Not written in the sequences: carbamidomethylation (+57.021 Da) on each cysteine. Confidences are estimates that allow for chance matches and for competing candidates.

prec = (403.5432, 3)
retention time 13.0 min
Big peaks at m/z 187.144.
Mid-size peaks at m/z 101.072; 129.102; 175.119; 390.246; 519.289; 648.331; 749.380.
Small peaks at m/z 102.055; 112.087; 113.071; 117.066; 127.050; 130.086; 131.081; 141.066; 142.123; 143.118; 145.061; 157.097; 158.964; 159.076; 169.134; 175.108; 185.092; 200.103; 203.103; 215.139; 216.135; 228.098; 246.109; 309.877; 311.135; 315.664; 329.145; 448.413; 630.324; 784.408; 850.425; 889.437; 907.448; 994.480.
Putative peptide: TLSGTTEESKR [very strong]
Mods: none | Monoisotopic mass: 1207.6044 Da | Explained intensity: 76% | Bonds covered: 8 of 10 | From protein: Collagen alpha-3(VI) chain (COL6A3, F6QAT0) | Protein positions: 601-611 | Protein's organism: Equus caballus | Order not shown by the fragments: T1-L2, S9-K10
Annotation:
* 187.144 = a2
* 749.380 = y6
* 175.119 = y1
* 648.331 = y5
* 519.289 = y4
* 390.246 = y3
* 145.061 = int. SG
* 850.425 = y7
* 117.066 = int. SG-CO
* 215.139 = b2
* 159.076 = int. GT
* 185.092 = int. TT-H2O
* 127.050 = int. SG-H2O
* 102.055 = imm E
* 175.108 = int. TT-CO
* 228.098 = int. SGT-H2O
* 994.480 = y9
* 203.103 = int. TT
* 131.081 = int. GT-CO
* 246.109 = int. SGT
* 907.448 = y8
* 112.087 = imm R-NH3
* 216.135 = int. SK
* 141.066 = int. GT-H2O
* 315.664 = y5-H2O 2+
* 889.437 = y8-H2O
* 630.324 = y5-H2O

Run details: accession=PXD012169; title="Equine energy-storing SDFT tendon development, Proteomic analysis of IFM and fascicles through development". The sample originates from Equus caballus. Sample conditions: material: superficial digital flexor tendon interfascicular matrix; time: 1-2 years. The protein sample was treated with trypsin for digestion. Note that the instrument was Q Exactive.